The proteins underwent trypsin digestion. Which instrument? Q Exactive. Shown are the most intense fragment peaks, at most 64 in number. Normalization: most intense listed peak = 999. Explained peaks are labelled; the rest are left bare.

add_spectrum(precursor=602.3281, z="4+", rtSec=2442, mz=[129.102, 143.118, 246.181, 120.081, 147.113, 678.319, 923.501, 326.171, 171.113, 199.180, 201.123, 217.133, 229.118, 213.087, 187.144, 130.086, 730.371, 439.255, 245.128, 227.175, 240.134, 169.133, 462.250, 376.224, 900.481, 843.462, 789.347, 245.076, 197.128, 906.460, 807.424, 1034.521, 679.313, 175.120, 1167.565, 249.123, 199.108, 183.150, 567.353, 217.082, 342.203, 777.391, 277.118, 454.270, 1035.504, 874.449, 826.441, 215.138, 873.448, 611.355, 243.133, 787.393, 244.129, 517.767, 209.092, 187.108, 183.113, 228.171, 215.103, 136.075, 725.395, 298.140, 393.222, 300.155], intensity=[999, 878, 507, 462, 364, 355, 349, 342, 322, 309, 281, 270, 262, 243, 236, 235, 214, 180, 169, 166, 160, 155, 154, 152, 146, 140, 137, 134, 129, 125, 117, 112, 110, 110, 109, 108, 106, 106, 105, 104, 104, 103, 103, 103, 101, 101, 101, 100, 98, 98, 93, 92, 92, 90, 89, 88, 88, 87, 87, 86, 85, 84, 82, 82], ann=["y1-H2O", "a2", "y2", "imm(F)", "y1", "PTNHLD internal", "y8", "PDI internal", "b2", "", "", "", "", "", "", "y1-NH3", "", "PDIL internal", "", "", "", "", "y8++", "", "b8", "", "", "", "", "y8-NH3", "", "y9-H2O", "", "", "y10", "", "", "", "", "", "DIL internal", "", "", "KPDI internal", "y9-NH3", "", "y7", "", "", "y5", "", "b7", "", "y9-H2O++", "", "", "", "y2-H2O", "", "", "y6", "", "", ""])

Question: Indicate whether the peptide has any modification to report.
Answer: None.

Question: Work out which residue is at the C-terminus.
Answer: Lysine (K)

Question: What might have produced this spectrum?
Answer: AVFEKPDILLLDEPTNHLDVK, firm, 99%